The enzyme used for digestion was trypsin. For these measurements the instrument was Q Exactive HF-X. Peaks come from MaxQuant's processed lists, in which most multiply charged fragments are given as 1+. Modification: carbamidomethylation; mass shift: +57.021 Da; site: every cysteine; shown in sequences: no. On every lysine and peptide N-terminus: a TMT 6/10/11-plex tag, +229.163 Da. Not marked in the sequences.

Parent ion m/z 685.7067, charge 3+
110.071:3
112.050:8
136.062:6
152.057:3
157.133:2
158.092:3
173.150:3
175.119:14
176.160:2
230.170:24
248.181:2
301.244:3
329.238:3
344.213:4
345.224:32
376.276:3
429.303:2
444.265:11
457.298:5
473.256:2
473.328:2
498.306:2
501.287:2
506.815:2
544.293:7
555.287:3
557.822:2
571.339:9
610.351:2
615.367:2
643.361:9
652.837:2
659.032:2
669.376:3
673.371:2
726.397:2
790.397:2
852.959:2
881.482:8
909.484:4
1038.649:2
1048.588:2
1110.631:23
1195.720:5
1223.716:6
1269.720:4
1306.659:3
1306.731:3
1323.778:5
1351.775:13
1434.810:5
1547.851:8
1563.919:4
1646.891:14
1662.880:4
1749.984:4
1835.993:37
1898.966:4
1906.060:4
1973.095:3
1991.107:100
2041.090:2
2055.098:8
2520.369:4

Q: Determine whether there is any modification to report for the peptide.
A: Yes, oxidation on M9.

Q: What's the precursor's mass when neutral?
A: Take the m/z, subtract 1.00728, multiply what remains by 3, and you get 2054.098 Da.

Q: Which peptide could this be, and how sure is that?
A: VDGHKDIQM[Oxidation]PDGIR
Estimated confidence: very strong

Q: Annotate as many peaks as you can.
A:
110.071: immonium H
158.092: y(1)-NH3
175.119: y(1)
230.170: cleaved tag
301.244: a(1)
329.238: b(1)
345.224: y(3)
444.265: b(2)
498.306: b(5)++
501.287: b(3)
610.351: HKD internal
881.482: y(8)-CH4SO
1110.631: b(6)
1195.720: a(7)
1223.716: b(7)
1323.778: a(8)
1351.775: b(8)
1434.810: b(9)-CH4SO
1547.851: y(12)-CH4SO
1646.891: b(11)-CH4SO
1662.880: y(13)-CH4SO
2055.098: prec